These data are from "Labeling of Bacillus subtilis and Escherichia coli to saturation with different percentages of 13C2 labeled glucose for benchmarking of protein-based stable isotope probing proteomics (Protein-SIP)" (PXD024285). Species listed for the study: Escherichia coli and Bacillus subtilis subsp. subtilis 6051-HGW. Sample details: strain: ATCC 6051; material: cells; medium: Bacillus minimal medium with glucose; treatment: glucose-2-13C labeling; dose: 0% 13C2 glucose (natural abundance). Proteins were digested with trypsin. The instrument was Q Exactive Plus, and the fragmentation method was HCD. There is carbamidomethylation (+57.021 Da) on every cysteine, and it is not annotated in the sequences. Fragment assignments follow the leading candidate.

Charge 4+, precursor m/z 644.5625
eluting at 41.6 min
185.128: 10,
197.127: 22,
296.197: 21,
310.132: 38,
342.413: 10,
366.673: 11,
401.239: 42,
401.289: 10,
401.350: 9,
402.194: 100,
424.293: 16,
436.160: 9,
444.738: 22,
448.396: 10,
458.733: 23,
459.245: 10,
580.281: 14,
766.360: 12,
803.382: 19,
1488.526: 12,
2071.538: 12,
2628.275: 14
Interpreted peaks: y4 401.24, y13(2+) 766.36, b2 185.13, b7 803.38, b7(2+) 402.19, b8(2+) 458.73, b10(2+) 580.28, internal PV 197.13, internal PVV 296.20, internal KPVV 424.29
Putative IDs: {"IAHTHQDLQDEEKEQDEKPVVS": 0.90}
Modifications: none
Molecular formula: C108H171N31O42
Precursor mass error: +0.4 ppm
Bond coverage: 6 of 21
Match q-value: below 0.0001
From protein: Uncharacterized protein YpjQ (ypjQ, P54173)
Residues: 156-177
Organism: Bacillus subtilis